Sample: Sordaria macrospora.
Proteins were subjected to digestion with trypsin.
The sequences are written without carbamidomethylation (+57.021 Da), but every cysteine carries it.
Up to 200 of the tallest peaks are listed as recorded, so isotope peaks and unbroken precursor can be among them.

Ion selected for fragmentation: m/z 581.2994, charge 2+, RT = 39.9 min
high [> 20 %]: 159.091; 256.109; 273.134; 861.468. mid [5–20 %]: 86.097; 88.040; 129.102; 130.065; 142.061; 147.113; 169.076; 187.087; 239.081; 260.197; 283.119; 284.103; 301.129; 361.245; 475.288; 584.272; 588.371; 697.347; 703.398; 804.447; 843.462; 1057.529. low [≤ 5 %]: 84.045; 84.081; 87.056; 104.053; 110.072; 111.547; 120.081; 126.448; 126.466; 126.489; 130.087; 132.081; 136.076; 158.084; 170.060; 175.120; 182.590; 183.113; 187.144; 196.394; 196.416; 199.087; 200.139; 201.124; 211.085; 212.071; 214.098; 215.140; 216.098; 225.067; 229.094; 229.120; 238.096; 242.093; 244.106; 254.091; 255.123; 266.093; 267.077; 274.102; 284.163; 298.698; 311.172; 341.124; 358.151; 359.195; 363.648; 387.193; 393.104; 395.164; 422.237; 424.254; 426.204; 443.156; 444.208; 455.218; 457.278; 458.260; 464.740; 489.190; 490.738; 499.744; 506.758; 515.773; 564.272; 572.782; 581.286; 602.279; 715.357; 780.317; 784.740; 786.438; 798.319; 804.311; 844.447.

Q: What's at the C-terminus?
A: Lysine, K.

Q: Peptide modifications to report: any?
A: Negative.

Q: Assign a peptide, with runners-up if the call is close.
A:
  NWGTDINTIK (confident)

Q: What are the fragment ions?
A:
| m/z | ion |
|---|---|
| 84.08 | immonium K-NH3 |
| 86.10 | immonium L/I |
| 87.06 | a1 |
| 88.04 | immonium D |
| 129.10 | y1-H2O |
| 130.09 | y1-NH3 |
| 147.11 | y1 |
| 159.09 | immonium W |
| 187.14 | int(TI-CO) |
| 201.12 | int(DI-CO) |
| 215.14 | int(TI) |
| 216.10 | int(NT) |
| 229.12 | int(DI) |
| 244.11 | int(WG) |
| 260.20 | y2 |
| 273.13 | a2 |
| 274.10 | int(GTD) |
| 283.12 | b2-H2O |
| 284.10 | b2-NH3 |
| 301.13 | b2 |
| 341.12 | b3-NH3 |
| 358.15 | b3 |
| 361.25 | y3 |
| 422.24 | y8-H2O²⁺ |
| 444.21 | int(TDIN) |
| 457.28 | y4-H2O |
| 458.26 | y4-NH3 |
| 475.29 | y4 |
| 572.78 | prec-NH3²⁺ |
| 588.37 | y5 |
| 703.40 | y6 |
| 786.44 | y7-H2O |
| 804.45 | y7 |
| 843.46 | y8-H2O |
| 844.45 | y8-NH3 |
| 861.47 | y8 |

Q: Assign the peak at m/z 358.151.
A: The peak at m/z 358.151 is the ion b3, which here means the first 3 residues (NWG), charge 1+.

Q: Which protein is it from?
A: Glutamate pyruvate transaminase (SMACR_06144, A0A8S8ZJI5), residues 203 to 212.

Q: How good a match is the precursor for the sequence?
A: Calc. m/z 581.2986, error +1.4 ppm.